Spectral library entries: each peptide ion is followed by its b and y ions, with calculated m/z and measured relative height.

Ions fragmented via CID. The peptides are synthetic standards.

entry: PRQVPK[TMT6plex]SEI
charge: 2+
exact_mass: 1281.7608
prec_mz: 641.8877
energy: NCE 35
masses: [254.161, 348.177, 382.220, 401.747, 451.281, 468.303, 481.288, 515.311, 576.340, 578.341, 593.361, 705.434, 802.487, 901.556, 1029.614]
heights: [11, 1, 4, 4, 4, 11, 10, 5, 100, 13, 31, 2, 39, 10, 11]
label: ["b2", "y3", "b3", "y5++", "y6++", "b6++", "b4", "y7++", "b8++", "b5", "y8++", "y4", "y5", "y6", "y7"]

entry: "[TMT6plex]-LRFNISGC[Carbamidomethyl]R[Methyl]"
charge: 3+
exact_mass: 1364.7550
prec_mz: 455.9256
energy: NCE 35
masses: [175.086, 189.135, 247.113, 250.181, 323.716, 343.254, 349.165, 380.737, 406.187, 434.211, 437.279, 480.795, 493.219, 509.306, 512.261, 589.321, 606.303, 646.424, 720.346, 760.467, 867.414, 1017.604]
heights: [1, 13, 4, 22, 3, 10, 8, 20, 58, 9, 51, 13, 100, 27, 4, 65, 85, 19, 8, 2, 7, 2]
label: ["y2++", "y1", "y4++", "b2++", "b3++", "b1", "y2", "b4++", "y3", "y7++", "b5++", "b6++", "y4", "b7++", "y8++", "b8++", "y5", "b3", "y6", "b4", "y7", "b7"]

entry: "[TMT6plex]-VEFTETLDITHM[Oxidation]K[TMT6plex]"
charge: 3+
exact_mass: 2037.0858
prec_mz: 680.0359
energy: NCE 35
masses: [330.689, 376.276, 381.212, 437.755, 458.281, 523.311, 602.334, 660.370, 758.398, 761.418, 831.916, 835.440, 936.488, 1164.599, 1277.683, 1378.730]
heights: [50, 67, 33, 50, 17, 50, 17, 100, 50, 50, 33, 50, 17, 83, 17, 17]
label: ["y3++", "y1", "y4++", "y5++", "b2", "y2", "y8++", "y3", "b11++", "y4", "b12++", "b5", "b6", "b8", "b9", "b10"]

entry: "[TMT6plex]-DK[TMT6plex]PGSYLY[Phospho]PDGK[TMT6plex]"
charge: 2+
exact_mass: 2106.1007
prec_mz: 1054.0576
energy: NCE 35
masses: [345.197, 376.276, 433.297, 548.324, 582.781, 645.377, 654.807, 702.455, 703.334, 731.873, 780.399, 799.508, 837.913, 856.529, 866.423, 881.963, 888.407, 943.561, 1001.491, 1106.625, 1164.554, 1219.709, 1251.586, 1308.607, 1405.660, 1462.738, 1559.791, 1674.818, 1731.839, 1762.918]
heights: [11, 20, 100, 1, 2, 43, 2, 53, 12, 4, 4, 4, 10, 4, 8, 32, 11, 12, 25, 10, 9, 9, 4, 31, 36, 34, 1, 55, 8, 11]
label: ["b1", "y1", "y2", "y3", "y7++", "y4", "y9++", "b2", "y10++", "b8++", "b9++", "b3", "b10++", "b4", "b11++", "y11++", "y5", "b5", "y6", "b6", "y7", "b7", "y8", "y9", "y10", "b8", "b9", "b10", "b11", "y11"]

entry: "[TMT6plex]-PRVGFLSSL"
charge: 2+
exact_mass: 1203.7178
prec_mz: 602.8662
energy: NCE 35
masses: [219.134, 306.166, 320.211, 393.745, 419.250, 450.287, 483.324, 493.803, 537.319, 566.318, 582.393, 623.340, 639.414, 722.408, 786.482, 878.509, 899.566, 986.598, 1073.630]
heights: [7, 2, 2, 8, 2, 24, 4, 31, 100, 2, 5, 2, 3, 2, 12, 1, 23, 14, 5]
label: ["y2", "y3", "b4++", "b5++", "y4", "b6++", "b2", "b7++", "b8++", "y5", "b3", "y6", "b4", "y7", "b5", "y8", "b6", "b7", "b8"]

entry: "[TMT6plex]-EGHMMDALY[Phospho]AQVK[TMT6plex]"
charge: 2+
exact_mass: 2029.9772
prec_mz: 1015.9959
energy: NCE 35
masses: [359.213, 376.276, 416.234, 465.704, 475.344, 501.223, 553.293, 557.765, 603.403, 674.440, 679.280, 684.334, 714.798, 778.827, 808.382, 815.374, 828.362, 836.893, 917.469, 930.401, 1001.438, 1030.554, 1101.591, 1114.522, 1216.618, 1347.658, 1357.552, 1428.589, 1478.699, 1556.648, 1615.757, 1655.716, 1672.779]
heights: [7, 25, 4, 2, 9, 2, 14, 4, 7, 14, 3, 17, 3, 12, 3, 14, 8, 3, 34, 100, 9, 8, 64, 12, 13, 13, 6, 4, 7, 6, 2, 11, 6]
label: ["b1", "y1", "b2", "b6++", "y2", "b7++", "b3", "b8++", "y3", "y4", "b9++", "b4", "b10++", "b11++", "y11++", "b5", "b12++", "y12++", "y5", "b6", "b7", "y6", "y7", "b8", "y8", "y9", "b9", "b10", "y10", "b11", "y11", "b12", "y12"]

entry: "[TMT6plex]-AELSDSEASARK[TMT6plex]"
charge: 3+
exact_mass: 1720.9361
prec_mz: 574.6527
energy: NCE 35
masses: [301.207, 345.727, 376.276, 381.245, 430.250, 445.766, 489.283, 532.377, 543.334, 546.796, 590.312, 603.414, 630.366, 646.854, 673.841, 690.446, 711.375, 745.393, 761.483, 832.425, 961.468, 1032.505]
heights: [3, 3, 18, 51, 10, 5, 100, 26, 18, 13, 3, 3, 3, 18, 13, 3, 8, 41, 3, 5, 15, 3]
label: ["b1", "y4++", "y1", "y5++", "b2", "y6++", "y7++", "y2", "b3", "y8++", "y9++", "y3", "b4", "y10++", "b11++", "y4", "y11++", "b5", "y5", "b6", "b7", "b8"]

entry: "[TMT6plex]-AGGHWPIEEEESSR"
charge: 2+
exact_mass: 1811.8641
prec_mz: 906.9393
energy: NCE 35
masses: [301.207, 349.183, 358.229, 415.250, 478.226, 539.288, 552.309, 603.809, 607.268, 668.330, 732.852, 736.311, 738.388, 776.367, 819.883, 835.441, 865.353, 948.525, 978.437, 1075.490, 1077.568, 1206.610, 1261.570, 1335.653, 1398.628, 1455.650, 1464.696, 1512.671, 1638.760]
heights: [4, 6, 4, 9, 9, 2, 41, 2, 13, 4, 5, 18, 49, 2, 2, 3, 7, 7, 5, 100, 17, 11, 31, 9, 8, 4, 7, 9, 3]
label: ["b1", "y3", "b2", "b3", "y4", "b8++", "b4", "b9++", "y5", "b10++", "b11++", "y6", "b5", "b12++", "b13++", "b6", "y7", "b7", "y8", "y9", "b8", "b9", "y10", "b10", "y11", "y12", "b11", "y13", "b13"]